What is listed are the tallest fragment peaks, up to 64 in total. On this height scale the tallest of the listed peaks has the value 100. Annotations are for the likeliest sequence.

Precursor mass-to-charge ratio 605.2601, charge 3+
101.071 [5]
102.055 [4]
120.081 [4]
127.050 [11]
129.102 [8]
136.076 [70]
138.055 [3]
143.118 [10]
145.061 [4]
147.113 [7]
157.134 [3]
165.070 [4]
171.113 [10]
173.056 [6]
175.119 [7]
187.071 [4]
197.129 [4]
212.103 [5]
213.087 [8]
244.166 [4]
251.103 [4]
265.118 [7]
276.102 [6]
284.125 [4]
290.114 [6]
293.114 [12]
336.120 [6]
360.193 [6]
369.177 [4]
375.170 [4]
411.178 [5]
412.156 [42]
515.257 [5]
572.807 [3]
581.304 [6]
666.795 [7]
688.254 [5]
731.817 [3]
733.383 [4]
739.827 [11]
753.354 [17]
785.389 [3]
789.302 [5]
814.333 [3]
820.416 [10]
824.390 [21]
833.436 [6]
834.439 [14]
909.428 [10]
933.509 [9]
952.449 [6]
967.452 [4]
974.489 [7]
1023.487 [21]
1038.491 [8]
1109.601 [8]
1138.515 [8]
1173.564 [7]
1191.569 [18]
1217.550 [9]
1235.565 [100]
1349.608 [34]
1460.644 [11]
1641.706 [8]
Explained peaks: 147.11 -> y1 | 581.30 -> y4 | 753.35 -> y6 | 824.39 -> y7 | 952.45 -> y8 | 1023.49 -> y9 | 1138.52 -> y10 | 1235.57 -> y11 | 1349.61 -> y12 | 739.83 -> y13 2+ | 1641.71 -> y14 | 173.06 -> b2 | 336.12 -> b3 | 129.10 -> y1-H2O | 1217.55 -> y11-H2O | 666.80 -> y12-NH3 2+ | 1460.64 -> y13-H2O | 145.06 -> a2 | 187.07 -> int DA | 212.10 -> int NP | 213.09 -> int PD | 265.12 -> int YE-CO | 284.13 -> int PDA | 293.11 -> int YE | 101.07 -> immonium Q | 102.06 -> immonium E | 136.08 -> immonium Y
Top hit: GDYENPDAQAGDDRYK [very strong]
Modified residues: none
Bonds covered: 11 of 15
Precursor neutral mass: 1812.758 Da
Stretches of unproven order: G1-D2, G11-D12, D13-Y15

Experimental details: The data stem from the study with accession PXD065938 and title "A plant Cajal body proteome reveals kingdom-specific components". The sample derives from Nicotiana benthamiana. Experimental condition: material: leaf nuclear fractions and isolated Cajal bodies; extract: fluorescence-activated sorted nuclei and particles, crosslink reversed; method: label-free, Orbitrap Exploris 480, top20 HCD; pooled peak list. Peptides were generated by digestion with trypsin. Processing: isotope clusters collapsed and converted to charge 1; other peaks left as measured.